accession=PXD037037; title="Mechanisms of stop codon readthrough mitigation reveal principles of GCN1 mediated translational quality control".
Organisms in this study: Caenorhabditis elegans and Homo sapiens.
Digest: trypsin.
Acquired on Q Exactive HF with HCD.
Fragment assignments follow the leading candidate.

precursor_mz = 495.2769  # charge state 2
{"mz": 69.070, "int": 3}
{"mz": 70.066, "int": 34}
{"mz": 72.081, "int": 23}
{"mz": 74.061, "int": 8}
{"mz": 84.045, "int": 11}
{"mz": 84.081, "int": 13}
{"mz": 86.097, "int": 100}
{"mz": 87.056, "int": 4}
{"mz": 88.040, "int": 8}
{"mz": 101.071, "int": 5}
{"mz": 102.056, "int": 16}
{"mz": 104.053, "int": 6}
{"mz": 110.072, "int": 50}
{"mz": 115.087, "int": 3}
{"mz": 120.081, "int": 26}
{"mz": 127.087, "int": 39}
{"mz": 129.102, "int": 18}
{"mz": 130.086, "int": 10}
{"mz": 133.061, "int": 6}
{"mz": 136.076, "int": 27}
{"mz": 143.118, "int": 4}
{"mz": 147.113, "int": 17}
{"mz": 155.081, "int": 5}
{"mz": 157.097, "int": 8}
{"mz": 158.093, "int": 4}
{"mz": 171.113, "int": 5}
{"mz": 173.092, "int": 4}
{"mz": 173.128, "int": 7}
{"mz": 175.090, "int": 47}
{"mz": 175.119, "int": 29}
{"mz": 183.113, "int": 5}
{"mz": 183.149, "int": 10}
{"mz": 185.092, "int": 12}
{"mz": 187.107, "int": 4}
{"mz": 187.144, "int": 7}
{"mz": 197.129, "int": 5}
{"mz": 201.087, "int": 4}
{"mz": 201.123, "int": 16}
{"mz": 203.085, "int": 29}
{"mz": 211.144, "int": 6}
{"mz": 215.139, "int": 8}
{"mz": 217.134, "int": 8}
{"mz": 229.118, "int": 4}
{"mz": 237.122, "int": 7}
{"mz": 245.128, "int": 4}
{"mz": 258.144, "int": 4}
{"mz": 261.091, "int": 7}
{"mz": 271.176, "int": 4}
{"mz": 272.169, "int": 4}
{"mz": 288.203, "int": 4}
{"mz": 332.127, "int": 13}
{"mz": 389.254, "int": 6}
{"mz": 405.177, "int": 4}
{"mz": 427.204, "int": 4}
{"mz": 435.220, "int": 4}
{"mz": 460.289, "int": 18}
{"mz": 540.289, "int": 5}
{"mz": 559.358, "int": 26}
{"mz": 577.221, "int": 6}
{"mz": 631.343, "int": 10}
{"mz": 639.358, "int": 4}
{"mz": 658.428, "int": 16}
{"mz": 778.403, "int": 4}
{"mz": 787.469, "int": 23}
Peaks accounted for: immonium V at 72.081; immonium T at 74.061; immonium E-H2O at 84.045; immonium L/I at 86.097; immonium E at 102.056; immonium M at 104.053; internal VA-CO at 143.118; internal AT-H2O at 155.081; y1-NH3 at 158.093; internal VA at 171.113; internal AT at 173.092; a2 at 175.090; y1 at 175.119; internal TL-CO at 187.144; internal TL-H2O at 197.129; internal EV-CO at 201.123; b2 at 203.085; internal TL at 215.139; internal EV at 229.118; internal ME at 261.091; y2-NH3 at 271.176; y2 at 288.203; b3 at 332.127; y3 at 389.254; y4 at 460.289; y5 at 559.358; y6 at 658.428; y7 at 787.469
Possible peptides:
#1 AMEVVATLR [99%]
Mods: none | Precursor error: +1.7 ppm | Explained intensity: 54% | Bond coverage: 7 of 8 | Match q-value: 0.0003 | From protein: Vacuolar protein sorting-associated protein 13 (vps-13a, Q94010) | Position in protein: 1081-1089 | Observed mass: 988.539 Da | Order not shown by the fragments: A1-M2